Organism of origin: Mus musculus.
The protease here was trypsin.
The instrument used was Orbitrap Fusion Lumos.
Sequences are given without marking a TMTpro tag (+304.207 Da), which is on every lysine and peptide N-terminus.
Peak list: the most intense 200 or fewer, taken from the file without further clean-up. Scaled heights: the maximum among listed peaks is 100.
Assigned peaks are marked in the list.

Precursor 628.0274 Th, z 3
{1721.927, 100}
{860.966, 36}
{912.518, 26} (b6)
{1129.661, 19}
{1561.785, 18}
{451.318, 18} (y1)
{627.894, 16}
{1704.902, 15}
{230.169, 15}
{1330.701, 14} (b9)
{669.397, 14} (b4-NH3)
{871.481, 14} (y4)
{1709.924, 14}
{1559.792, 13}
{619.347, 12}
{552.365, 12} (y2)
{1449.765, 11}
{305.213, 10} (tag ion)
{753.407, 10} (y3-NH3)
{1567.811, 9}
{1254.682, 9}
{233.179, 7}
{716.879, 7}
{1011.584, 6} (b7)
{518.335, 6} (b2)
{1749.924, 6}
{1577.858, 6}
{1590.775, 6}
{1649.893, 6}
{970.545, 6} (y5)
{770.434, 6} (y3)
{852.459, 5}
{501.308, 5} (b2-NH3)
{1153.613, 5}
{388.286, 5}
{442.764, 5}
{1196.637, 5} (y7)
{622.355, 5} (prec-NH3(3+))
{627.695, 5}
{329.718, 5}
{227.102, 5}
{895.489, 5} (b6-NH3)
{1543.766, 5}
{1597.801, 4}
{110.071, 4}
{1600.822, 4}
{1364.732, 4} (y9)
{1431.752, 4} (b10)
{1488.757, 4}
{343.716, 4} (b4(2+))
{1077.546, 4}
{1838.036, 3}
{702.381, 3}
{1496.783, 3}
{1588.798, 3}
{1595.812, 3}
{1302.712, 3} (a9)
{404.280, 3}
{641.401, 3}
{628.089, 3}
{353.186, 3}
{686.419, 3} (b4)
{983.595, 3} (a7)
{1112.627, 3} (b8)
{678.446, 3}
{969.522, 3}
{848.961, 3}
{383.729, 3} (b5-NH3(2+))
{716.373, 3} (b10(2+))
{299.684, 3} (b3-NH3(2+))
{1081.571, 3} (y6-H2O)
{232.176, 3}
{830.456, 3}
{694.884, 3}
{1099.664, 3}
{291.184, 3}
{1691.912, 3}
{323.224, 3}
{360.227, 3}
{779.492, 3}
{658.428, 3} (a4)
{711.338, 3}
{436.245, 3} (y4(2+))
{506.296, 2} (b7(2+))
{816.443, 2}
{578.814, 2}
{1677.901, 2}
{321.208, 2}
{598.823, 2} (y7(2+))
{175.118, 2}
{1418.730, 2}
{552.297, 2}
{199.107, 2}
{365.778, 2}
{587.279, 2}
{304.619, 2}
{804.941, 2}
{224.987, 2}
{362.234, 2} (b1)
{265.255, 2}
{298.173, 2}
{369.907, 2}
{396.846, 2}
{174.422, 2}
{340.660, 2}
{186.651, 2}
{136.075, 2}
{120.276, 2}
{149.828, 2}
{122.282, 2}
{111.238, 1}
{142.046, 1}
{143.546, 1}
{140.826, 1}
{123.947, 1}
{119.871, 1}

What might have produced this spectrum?
1. GRPAPEVTW(diox)TK, 0.90

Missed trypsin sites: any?
No missed cleavages.

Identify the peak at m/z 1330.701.
You are looking at b9 at m/z 1330.701, which corresponds to the first 9 residues (GRPAPEVTW), charge 1+.

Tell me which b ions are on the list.
b1, b2, b4, b6, b7, b8, b9 and b10.